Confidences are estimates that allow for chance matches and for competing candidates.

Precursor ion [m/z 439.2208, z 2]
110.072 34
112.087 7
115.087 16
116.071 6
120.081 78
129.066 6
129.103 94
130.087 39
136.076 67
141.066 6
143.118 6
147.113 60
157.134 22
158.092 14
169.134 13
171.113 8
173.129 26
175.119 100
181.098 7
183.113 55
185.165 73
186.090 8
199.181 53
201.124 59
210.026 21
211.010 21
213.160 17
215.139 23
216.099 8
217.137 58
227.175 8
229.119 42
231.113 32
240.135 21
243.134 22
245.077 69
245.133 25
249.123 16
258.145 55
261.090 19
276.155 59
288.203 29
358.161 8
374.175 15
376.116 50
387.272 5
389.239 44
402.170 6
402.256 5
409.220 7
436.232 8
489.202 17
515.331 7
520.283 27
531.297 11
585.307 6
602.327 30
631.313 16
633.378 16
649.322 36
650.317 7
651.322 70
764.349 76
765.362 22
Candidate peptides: {"IDEMIEK": "low, 50%", "LDEMLEK": "low, 50%"}
Observed mass: 876.427 Da
Explained peaks (first sequence):
y1	147.113
y2	276.155
y3	389.239
y4	520.283
y5	649.322
y6	764.349
b2	229.119
b3	358.161
b4	489.202
y1-H2O	129.103
y1-NH3	130.087
y2-H2O	258.145
y5-H2O	631.313
a2	201.124
EMI internal	374.175
DEM internal	376.116

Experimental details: The peptides come from proteins digested with trypsin. The instrument in this experiment was Q Exactive.